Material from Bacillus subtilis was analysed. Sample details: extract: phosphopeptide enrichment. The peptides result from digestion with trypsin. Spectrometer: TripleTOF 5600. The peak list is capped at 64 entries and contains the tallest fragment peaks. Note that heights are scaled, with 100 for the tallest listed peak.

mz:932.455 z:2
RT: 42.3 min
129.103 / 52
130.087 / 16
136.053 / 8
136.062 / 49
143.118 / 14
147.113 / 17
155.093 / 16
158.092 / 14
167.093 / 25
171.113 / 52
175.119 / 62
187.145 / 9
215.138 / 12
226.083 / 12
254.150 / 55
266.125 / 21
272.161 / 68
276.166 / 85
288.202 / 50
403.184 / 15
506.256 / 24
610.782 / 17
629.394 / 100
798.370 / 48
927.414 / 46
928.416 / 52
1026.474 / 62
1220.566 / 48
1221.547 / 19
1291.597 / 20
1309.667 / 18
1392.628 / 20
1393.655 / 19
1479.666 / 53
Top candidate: GITISTAH[Carbamidomethyl]VEYETETR
Match probability: 90%
Modified residues: carbamidomethylation on H8; Molecular formula: C79H126N22O30; Explained intensity: 65%; Cleavages seen: 12 of 15; Species: Bacillus subtilis; Precursor neutral mass: 1862.895 Da
Labelled peaks: a2 (143.118), y1-NH3 (158.092), b2 (171.113), y1 (175.119), internal IT-CO (187.145), internal IT (215.138), b3-H2O (254.150), internal AH[Carbamidomethyl] (266.125), b3 (272.161), y2 (276.166), y4 (506.256), y9 2+ (610.782), y6 (798.370), y7 (927.414), y7 iso1 (928.416), y8 (1026.474), y9 (1220.566), y10 (1291.597), y11 (1392.628), y12 (1479.666)